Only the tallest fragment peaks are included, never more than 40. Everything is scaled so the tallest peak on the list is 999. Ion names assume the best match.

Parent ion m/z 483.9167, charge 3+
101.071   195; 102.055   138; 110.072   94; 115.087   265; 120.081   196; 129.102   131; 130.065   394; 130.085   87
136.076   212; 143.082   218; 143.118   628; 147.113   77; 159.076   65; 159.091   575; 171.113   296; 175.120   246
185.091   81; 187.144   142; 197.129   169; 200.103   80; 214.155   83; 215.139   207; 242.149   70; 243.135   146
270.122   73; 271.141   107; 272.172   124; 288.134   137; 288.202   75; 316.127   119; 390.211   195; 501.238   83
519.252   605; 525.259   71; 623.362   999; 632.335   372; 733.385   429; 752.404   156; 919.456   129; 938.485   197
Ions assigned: y_1 175.120; y_3 390.211; y_4 519.252; y_5 632.335; y_6 733.385; y_7 919.456; b_2 171.113; b_3 242.149; y_4-18 501.238; a_2 143.118; a_3 214.155; int. AS 159.076; int. TI-28 187.144; int. TI-18 197.129; int. TI 215.139; int. IE 243.135; int. TW-18 270.122; int. TW 288.134; Imm-E 102.055; Imm-W 159.091
Peptide: AVASTTWTIENTR (firm)
Mods: none | Chemical formula: C62H100N18O22 | Theoretical neutral mass: 1448.7260 Da | Share of listed intensity explained: 55% | Backbone bonds with an ion: 8 of 12 | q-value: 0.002 | Protein match: Small secreted protein (BJF96_g6691, A0A2J8D9Z8) | Position in protein: 29-41 | Protein's organism: Verticillium dahliae | Measured neutral mass: 1448.728 Da | Termini: one end was not made by the enzyme

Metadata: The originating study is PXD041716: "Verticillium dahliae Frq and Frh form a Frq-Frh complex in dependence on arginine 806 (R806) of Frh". The sample was sourced from Verticillium dahliae JR2. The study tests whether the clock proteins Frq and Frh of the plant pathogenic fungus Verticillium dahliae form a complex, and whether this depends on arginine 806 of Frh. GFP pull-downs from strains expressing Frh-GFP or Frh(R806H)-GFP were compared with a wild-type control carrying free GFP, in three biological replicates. The sample: strain: JR2; material: mycelium; medium: simulated xylem medium; time: 2 days; extract: GFP pull-down eluate. Protease: trypsin. Acquired on Q Exactive HF. Processing: isotope clusters collapsed and converted to charge 1; other peaks left as measured.